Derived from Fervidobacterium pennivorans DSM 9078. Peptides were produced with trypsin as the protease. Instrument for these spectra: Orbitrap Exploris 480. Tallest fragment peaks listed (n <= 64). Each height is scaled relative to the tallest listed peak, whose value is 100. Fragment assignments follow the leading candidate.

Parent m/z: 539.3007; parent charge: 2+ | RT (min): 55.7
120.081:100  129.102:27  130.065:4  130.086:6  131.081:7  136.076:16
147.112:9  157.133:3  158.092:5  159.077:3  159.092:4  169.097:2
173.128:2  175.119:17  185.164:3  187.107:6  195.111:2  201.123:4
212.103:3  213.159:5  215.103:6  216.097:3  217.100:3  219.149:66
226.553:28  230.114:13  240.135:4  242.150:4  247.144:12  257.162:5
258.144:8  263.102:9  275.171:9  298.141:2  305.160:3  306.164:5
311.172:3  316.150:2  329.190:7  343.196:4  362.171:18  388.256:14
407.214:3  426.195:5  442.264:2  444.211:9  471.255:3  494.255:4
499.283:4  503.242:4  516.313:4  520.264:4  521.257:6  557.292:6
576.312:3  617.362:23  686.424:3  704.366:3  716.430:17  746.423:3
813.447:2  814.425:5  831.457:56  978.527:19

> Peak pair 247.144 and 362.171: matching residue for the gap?
A gap of 115.027 fits aspartate (D), residue mass 115.027.

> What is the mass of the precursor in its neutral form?
From (m/z − 1.00728) × 2 we get 1076.587 Da.

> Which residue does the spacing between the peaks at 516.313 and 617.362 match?
Difference 101.049, in line with threonine (T) (residue mass 101.048).

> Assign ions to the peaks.
Imm-F at 120.081; y1-H2O at 129.102; y1-NH3 at 130.086; y1 at 147.112; VT-CO internal at 173.128; DV-CO internal at 187.107; VT internal at 201.123; TQ-H2O internal at 212.103; DV internal at 215.103; a2 at 219.149; TQ internal at 230.114; QL internal at 242.150; b2 at 247.144; y2-H2O at 257.162; y2-NH3 at 258.144; FD internal at 263.102; y2 at 275.171; DVT-H2O internal at 298.141; DVT internal at 316.150; TQL internal at 343.196; b3 at 362.171; y3 at 388.256; VTQL internal at 442.264; DVTQ internal at 444.211; TQLQ internal at 471.255; y4-NH3 at 499.283; y4 at 516.313; y5 at 617.362; y6 at 716.430; y7-H2O at 813.447; y7-NH3 at 814.425; y7 at 831.457; y8 at 978.527

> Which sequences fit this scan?
VFDVTQLQK
Assignment confidence: 0.99

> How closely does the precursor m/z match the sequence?
Theoretical m/z 539.3006; mass error +0.2 ppm.

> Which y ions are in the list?
y1, y2, y3, y4, y5, y6, y7 and y8.

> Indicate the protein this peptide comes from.
EDD domain protein, DegV family (Ferpe_0647, H9UB83), residues 142 to 150.